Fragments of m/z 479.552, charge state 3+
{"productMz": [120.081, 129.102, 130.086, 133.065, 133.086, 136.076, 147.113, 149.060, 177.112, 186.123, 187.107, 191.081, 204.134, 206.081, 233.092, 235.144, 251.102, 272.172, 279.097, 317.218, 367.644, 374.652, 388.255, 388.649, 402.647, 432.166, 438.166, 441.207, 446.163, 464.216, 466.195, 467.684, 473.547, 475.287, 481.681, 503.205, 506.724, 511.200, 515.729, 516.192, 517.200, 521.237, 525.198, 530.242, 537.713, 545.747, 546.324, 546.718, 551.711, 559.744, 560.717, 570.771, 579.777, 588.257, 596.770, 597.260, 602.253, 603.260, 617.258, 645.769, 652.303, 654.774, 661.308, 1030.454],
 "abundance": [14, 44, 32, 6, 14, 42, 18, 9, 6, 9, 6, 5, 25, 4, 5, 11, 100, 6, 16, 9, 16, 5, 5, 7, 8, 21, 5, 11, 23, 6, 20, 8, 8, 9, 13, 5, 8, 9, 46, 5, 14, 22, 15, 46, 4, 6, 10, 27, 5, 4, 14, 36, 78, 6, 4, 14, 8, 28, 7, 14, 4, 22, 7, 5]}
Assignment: DYVAQFEASALGK with a potassium ion in place of a proton (+37.956 Da); the site is not settled, probability 0.90
Assigned peaks:
147.113 → y1 +K
204.134 → y2 +G
317.218 → y3 +L
388.255 → y4 +A
475.287 → y5 +S
546.324 → y6 +A
530.242 → y10 2+
579.777 → y11 2+ +V
661.308 → y12 2+ +Y
441.207 → y12 3+
279.097 → b2 +DY
129.102 → y1-H2O
130.086 → y1-NH3
186.123 → y2-H2O
187.107 → y2-NH3
521.237 → y10-H2O 2+
570.771 → y11-H2O 2+
652.303 → y12-H2O 2+
251.102 → a2
473.547 → p-H2O 3+
120.081 → Imm-F
136.076 → Imm-Y

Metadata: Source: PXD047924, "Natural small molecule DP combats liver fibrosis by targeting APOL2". Biological source: Homo sapiens. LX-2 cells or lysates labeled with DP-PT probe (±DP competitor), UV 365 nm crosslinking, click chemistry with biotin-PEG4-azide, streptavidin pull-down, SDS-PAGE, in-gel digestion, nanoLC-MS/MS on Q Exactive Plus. Experimental condition: strain: LX-2; material: hepatic stellate cell lysate (in vitro labeling); comparison: 10 µM DP-PT probe versus 10 µM DP-PT probe plus 50 µM DP. The protease used was trypsin. Dissociation method: HCD.